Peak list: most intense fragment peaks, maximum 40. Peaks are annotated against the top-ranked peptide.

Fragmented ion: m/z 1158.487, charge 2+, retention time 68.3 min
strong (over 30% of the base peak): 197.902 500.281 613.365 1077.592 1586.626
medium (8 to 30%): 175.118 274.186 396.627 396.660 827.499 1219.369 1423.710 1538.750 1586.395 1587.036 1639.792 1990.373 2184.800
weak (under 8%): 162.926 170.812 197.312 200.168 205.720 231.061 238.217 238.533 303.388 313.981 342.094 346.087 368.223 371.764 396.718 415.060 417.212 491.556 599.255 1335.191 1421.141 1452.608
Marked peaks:
y1 +R: 175.12
y2 +V: 274.19
y4 +PE: 500.28
y5 +L: 613.37
y7 +TI: 827.50
y9 +SY: 1077.59
y12 +SC(cam)V: 1423.71
y13 +D: 1538.75
y14 +T: 1639.79
b2 +DD: 231.06
b3 +D: 346.09
Best hit: DDDDESTDSC(cam)VSYTILPEVR
Posterior probability: 90%
Alternatives: none
Molecular formula: C94H146N24O42S; Theoretical neutral mass: 2314.9747 Da; Share of listed intensity explained: 52%; Order not shown by the fragments: D4-S6, S9-V11, S12-Y13, T14-I15, P17-E18

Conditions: Sample species: Schistosoma mansoni. The proteins were cleaved with trypsin. Measurements were performed with Q Exactive HF as the instrument.